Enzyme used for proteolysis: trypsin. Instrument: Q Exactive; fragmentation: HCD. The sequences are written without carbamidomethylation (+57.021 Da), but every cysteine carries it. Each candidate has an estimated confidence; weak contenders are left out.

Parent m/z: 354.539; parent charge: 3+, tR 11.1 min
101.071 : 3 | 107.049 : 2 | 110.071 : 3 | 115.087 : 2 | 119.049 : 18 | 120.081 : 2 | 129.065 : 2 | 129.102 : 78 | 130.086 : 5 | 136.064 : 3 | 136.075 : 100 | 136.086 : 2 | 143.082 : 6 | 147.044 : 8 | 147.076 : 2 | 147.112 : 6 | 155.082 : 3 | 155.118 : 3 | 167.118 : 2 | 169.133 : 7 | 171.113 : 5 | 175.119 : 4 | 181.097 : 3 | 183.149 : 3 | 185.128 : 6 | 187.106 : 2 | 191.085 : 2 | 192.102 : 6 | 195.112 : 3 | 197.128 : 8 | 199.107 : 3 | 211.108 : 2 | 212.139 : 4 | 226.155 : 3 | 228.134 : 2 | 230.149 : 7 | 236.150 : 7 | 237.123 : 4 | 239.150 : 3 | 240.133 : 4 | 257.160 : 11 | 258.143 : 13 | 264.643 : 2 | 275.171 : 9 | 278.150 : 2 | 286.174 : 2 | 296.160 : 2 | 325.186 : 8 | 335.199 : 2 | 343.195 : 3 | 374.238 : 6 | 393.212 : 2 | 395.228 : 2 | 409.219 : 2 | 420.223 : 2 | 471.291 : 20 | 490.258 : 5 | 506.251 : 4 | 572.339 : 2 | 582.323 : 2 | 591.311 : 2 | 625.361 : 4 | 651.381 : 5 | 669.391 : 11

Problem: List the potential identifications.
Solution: YTKPTPVQK (99%)

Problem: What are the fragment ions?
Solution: immonium Y 136.08; y1-H2O 129.10; y4 471.29; y2-NH3 258.14; y6 669.39; y2-H2O 257.16; y2 275.17; int PVQ 325.19; int PV 197.13; int PV-CO 169.13; int TK 230.15; y4++ 236.15; y1 147.11; y3 374.24; int PT-CO 171.11; y6-H2O 651.38; y1-NH3 130.09; int TK-H2O 212.14; a2 237.12; int PT-H2O 181.10; int PT 199.11; immonium Q 101.07; int KP 226.16; int VQ 228.13; int PTPV 395.23; b3 393.21; y5 572.34; b5++ 296.16; y6++ 335.20; b5 591.31

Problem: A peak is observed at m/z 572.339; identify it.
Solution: The peak at m/z 572.339 is the ion y5, which here means the last 5 residues (TPVQK), charge 1+.

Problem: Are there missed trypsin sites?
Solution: No missed cleavages.

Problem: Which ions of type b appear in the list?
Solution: b3 and b5.

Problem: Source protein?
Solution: RNA helicase (DASC09_000610, A0AAV5QD93, Saccharomycopsis crataegensis), residues 178 to 186.